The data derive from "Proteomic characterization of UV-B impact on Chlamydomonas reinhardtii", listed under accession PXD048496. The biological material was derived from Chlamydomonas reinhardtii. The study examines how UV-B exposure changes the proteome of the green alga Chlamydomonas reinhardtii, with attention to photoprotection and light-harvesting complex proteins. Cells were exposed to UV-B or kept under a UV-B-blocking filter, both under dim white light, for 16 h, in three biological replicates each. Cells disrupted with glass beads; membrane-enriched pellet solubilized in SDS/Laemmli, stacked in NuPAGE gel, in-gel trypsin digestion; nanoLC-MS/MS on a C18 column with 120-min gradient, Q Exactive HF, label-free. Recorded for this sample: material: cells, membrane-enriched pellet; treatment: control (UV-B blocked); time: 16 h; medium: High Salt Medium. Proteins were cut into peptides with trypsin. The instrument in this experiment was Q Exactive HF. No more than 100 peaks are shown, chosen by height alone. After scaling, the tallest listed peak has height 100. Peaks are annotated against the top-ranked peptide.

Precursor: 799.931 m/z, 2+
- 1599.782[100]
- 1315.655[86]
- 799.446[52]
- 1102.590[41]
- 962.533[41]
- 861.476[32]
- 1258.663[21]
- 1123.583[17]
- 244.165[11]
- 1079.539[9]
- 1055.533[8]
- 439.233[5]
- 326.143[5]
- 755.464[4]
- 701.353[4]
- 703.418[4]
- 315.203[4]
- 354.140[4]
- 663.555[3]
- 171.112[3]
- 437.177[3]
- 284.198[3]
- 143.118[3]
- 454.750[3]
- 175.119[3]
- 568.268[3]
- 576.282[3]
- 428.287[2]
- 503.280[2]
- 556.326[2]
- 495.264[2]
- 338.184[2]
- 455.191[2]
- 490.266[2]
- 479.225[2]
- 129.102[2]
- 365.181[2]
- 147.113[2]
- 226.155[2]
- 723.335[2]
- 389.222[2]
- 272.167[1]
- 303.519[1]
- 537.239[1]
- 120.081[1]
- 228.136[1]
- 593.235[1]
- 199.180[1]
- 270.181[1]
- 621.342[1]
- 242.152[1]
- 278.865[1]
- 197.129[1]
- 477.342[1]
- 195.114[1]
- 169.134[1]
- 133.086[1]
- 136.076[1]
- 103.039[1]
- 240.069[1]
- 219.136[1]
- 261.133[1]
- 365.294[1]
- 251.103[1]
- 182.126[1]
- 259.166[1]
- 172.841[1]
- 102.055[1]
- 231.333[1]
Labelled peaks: 147.113 -> y1 | 244.165 -> y2 | 315.203 -> y3 | 428.287 -> y4 | 703.418 -> y6 | 861.476 -> y8 | 962.533 -> y9 | 1258.663 -> y13 | 1315.655 -> y14 | 171.112 -> b2 | 284.198 -> b3 | 495.264 -> b6 | 129.102 -> y1-H2O | 226.155 -> y2-H2O | 143.118 -> a2 | 228.136 -> int(LGG) | 242.152 -> int(QL) | 389.222 -> int(FQL) | 490.266 -> int(TFQL) | 120.081 -> Imm-F
Ranking:
1. GLLGGD[Dehydrated]AATGTFQLAPK (prob. 85%)
2. anything else (prob. 15%)
Molecular formula: C72H115N19O22
Matched intensity: 43%
Observed mass: 1597.847 Da
Order not shown by the fragments: G1-L2, G5-D6, G10-T11, F12-Q13